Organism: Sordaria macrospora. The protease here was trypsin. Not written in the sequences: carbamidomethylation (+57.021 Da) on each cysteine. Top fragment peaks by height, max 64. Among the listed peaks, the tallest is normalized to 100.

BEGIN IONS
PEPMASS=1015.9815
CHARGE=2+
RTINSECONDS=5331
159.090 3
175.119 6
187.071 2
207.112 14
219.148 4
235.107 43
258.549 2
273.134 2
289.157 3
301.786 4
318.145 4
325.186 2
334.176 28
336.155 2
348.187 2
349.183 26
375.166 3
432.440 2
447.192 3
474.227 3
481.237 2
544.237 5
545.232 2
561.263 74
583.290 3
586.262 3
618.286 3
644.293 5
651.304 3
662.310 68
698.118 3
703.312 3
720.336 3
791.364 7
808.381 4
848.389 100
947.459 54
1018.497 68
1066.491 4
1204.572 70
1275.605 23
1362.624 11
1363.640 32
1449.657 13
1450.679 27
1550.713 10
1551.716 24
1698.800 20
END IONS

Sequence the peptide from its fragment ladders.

A neutral mass of 2029.948 Da follows from the precursor at m/z 1015.9815 with charge 2+.

y ions read from the C-terminal end; the starting point is water plus a proton (19.018):
y1 175.119: +156.101 = R
y3 349.183: +174.064 = possibly S + S
y5 561.263: +212.080 = a gap (could be D + P, in either order)
y6 662.310: +101.047 = T
y7 848.389: +186.079 = W
y8 947.459: +99.070 = V
y9 1018.497: +71.038 = A
y10 1204.572: +186.075 = W
y11 1275.605: +71.033 = A
y? 1550.713: +275.108 = a gap (could be F + Q, or M(+15.99) + Q, in either order)
Subtracting the last y ion from MH+: 480.24 = a stretch that the mass alone does not identify

b series, read from the N-terminus, beginning at a proton (1.007):
b2 235.107: +234.100 = a gap (could be A + Y, or F + S, or H + P, in either order)
b3 334.176: +99.069 = V
b4 481.237: +147.061 = F

Result: [234.100]VF[275.108]AWAVWT[212.080][174.064]R, incomplete where a mass is shown.

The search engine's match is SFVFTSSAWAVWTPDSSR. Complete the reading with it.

234.100 = SF (calculated 234.100)
275.108 = TSS (calculated 275.112)
212.080 = PD (calculated 212.080)
174.064 = SS (calculated 174.064)
Total: 2029.953 Da calculated, 2029.948 Da from the precursor.

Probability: 99%
Annotation: [(175.119, "y1+"), (349.183, "y3+"), (561.263, "y5+"), (662.310, "y6+"), (848.389, "y7+"), (947.459, "y8+"), (1018.497, "y9+"), (1204.572, "y10+"), (1275.605, "y11+"), (1550.713, "y14+"), (235.107, "b2+"), (334.176, "b3+"), (481.237, "b4+"), (544.237, "y5-NH3+"), (644.293, "y6-H2O+"), (1066.491, "b10-H2O+"), (207.112, "a2+"), (318.145, "int. FTS-H2O"), (336.155, "int. FTS"), (159.090, "imm(W)")]